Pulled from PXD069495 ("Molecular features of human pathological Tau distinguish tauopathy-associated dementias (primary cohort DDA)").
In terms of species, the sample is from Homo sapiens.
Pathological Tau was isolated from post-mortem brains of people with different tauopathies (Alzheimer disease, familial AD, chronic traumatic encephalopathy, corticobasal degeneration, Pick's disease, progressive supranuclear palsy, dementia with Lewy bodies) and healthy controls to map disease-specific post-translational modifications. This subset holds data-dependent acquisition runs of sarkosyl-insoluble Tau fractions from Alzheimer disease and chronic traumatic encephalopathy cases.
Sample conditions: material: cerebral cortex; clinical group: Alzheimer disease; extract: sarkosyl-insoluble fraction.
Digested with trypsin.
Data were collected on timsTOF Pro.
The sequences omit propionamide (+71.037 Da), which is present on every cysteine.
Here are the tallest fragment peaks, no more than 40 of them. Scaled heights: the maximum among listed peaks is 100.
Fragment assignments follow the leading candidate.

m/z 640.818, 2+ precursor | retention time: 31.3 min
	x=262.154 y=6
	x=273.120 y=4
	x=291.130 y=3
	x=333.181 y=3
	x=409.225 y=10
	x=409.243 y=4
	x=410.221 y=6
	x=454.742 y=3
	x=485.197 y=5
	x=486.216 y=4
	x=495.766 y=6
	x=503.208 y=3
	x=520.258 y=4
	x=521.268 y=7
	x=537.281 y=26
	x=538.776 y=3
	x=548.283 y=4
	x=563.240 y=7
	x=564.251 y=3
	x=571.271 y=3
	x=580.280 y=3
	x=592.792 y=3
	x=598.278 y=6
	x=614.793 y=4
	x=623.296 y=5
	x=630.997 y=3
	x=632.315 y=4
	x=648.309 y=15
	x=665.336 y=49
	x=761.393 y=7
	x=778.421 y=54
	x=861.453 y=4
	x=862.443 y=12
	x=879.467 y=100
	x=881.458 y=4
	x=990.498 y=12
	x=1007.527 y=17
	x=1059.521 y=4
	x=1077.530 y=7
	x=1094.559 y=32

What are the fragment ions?
262.15 is y2, 485.20 is b5-18, 503.21 is b5, 537.28 is y4, 538.78 is y9-18(2+), 598.28 is b6-18, 648.31 is y5-17, 665.34 is y5, 761.39 is y6-17, 778.42 is y6, 861.45 is y7-18, 862.44 is y7-17, 879.47 is y7, 990.50 is y8-17, 1007.53 is y8, 1077.53 is y9-17, 1094.56 is y9

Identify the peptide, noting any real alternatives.
GESQTLQQFSR
Estimated confidence: 99%